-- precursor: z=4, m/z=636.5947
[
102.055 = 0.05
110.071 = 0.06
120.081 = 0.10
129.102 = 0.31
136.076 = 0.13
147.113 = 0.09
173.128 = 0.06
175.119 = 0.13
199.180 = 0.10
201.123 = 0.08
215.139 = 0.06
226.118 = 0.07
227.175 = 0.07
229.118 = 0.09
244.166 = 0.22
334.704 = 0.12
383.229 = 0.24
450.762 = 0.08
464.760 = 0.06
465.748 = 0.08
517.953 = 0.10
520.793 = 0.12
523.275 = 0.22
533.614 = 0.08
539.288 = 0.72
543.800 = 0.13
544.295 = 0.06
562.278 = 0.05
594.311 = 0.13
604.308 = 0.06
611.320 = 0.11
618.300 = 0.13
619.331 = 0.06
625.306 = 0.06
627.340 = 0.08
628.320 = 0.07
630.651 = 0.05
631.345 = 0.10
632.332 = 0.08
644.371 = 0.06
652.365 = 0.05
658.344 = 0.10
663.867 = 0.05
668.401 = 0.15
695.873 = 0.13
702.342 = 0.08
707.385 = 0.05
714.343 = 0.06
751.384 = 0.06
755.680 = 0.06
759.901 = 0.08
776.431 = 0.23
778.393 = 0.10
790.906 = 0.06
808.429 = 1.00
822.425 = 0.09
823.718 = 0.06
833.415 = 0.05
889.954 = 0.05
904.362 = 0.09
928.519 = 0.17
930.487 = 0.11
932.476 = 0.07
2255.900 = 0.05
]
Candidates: {"ILKSEPPYPQEM[Oxidation]SALAKDLIQR": "probable"}
PTMs: oxidation on M12
Calculated mass: 2542.3465 Da
Error: +1.3 ppm
Matched intensity: 54%
Organism: Homo sapiens
Ion assignments: 102.055 [immonium E]; 136.076 [immonium Y]; 175.119 [y1]; 199.180 [a2]; 201.123 [int(DL-CO)]; 226.118 [int(PQ)]; 227.175 [b2]; 229.118 [int(DL)]; 334.704 [b6 2+]; 383.229 [b7 2+]; 464.760 [b8 2+]; 539.288 [y14 3+]; 627.340 [y5-NH3]; 631.345 [y11 2+]; 632.332 [prec-NH3 4+]; 644.371 [y5]; 658.344 [y17 3+]; 668.401 [b6]; 695.873 [y12 2+]; 751.384 [y13-NH3 2+]; 759.901 [y13 2+]; 776.431 [y14-CH4SO 2+]; 808.429 [y14 2+]; 889.954 [y15 2+]; 928.519 [b8]

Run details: The sample is from Homo sapiens. Conditions of this sample: material: cultured breast cancer cells. Proteins were digested with trypsin. Precursor fragmentation: HCD.